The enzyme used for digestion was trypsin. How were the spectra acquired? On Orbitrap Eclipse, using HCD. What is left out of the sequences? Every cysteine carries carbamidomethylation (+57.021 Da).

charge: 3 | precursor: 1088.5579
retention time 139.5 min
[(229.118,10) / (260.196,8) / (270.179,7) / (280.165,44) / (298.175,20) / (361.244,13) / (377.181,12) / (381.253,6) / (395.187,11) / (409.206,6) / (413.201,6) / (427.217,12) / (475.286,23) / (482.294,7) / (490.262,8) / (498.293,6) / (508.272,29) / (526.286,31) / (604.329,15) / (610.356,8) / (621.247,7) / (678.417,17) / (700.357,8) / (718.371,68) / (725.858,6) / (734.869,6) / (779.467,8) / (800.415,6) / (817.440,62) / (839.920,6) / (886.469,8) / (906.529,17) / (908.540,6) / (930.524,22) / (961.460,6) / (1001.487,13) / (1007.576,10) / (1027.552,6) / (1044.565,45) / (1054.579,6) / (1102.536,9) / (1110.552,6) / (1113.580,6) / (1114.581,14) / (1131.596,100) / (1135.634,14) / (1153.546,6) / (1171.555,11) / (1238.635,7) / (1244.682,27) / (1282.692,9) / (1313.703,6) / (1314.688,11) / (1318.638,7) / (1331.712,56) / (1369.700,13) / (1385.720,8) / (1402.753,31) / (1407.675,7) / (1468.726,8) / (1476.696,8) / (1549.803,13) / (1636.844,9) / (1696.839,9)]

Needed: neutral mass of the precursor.
Neutral mass = 3 × (m/z − 1.00728) = 3262.652 Da.

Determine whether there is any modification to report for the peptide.
No.

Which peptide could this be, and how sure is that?
EVPSLPLGLTGAFEDTSFASLSNLVNENTLK (prob. 0.99)

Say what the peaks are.
229.118 → b2
260.196 → y2
298.175 → a3
361.244 → y3
377.181 → int. TGAF
395.187 → b4-H2O
413.201 → b4
475.286 → y4
482.294 → int. PLGLT
498.293 → a5
508.272 → b5-H2O
526.286 → b5
604.329 → y5
700.357 → y6-H2O
718.371 → y6
800.415 → y7-NH3
817.440 → y7
906.529 → b9
930.524 → y8
1007.576 → b10
1044.565 → y9
1113.580 → y10-H2O
1114.581 → y10-NH3
1131.596 → y10
1135.634 → b12
1244.682 → y11
1282.692 → b13
1313.703 → y12-H2O
1314.688 → y12-NH3
1331.712 → y12
1369.700 → y26(2+)
1385.720 → y13-NH3
1402.753 → y13
1636.844 → y15
1696.839 → b17-H2O

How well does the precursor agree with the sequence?
Expected m/z 1088.5609; deviation -2.8 ppm.